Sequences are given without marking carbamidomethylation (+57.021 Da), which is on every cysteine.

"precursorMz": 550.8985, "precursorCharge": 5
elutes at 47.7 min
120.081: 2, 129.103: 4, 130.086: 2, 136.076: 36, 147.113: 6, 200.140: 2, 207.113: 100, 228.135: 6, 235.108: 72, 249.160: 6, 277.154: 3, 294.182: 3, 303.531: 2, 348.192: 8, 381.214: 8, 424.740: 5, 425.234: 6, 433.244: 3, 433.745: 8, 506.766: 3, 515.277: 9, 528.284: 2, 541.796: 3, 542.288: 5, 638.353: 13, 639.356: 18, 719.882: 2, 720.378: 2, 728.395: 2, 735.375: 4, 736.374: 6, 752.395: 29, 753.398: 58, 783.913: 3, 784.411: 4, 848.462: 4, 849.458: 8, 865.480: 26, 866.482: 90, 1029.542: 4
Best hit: no peptide assigned
Precursor neutral mass: 2749.456 Da

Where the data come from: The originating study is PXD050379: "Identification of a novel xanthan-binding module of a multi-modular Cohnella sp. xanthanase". Species sampled: Cohnella sp. Sample conditions: strain: 56 VKM B-36720; genome: JAZDQE000000000; material: culture supernatant (secretome); extract: in-gel tryptic digest. Protease used: trypsin. Fragmentation was carried out by HCD, with Q Exactive HF as the instrument.